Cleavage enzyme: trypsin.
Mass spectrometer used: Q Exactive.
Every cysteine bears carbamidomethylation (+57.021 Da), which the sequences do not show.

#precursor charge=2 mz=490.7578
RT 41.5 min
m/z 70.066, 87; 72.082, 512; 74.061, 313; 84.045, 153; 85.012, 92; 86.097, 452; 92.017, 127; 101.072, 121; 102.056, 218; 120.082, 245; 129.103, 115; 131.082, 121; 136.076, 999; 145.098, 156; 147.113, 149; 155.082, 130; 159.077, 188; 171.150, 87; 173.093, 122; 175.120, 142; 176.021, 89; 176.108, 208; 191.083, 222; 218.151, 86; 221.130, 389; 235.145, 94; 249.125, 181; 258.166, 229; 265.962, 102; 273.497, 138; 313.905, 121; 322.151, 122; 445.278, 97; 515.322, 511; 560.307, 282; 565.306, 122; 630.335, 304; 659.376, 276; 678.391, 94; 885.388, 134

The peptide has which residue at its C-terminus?
Lysine, i.e. K.

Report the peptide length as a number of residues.
The peptide has 9 residues.

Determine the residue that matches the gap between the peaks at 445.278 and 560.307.
A difference of 115.029 is observed; it matches aspartate (D), residue mass 115.027.

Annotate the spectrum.
y(1): 147.11
y(2): 218.15
y(4): 445.28
y(5): 560.31
y(6): 659.38
b(2): 159.08
y(1)-H2O: 129.10
a(1): 74.06
a(2): 131.08
imm V: 72.08
imm Q-NH3: 84.05
imm Q: 101.07
imm Y: 136.08

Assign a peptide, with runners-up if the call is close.
TGYVDVQAK (near certain, 99%)

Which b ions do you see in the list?
b2.

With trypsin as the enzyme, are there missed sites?
Missed cleavages: none.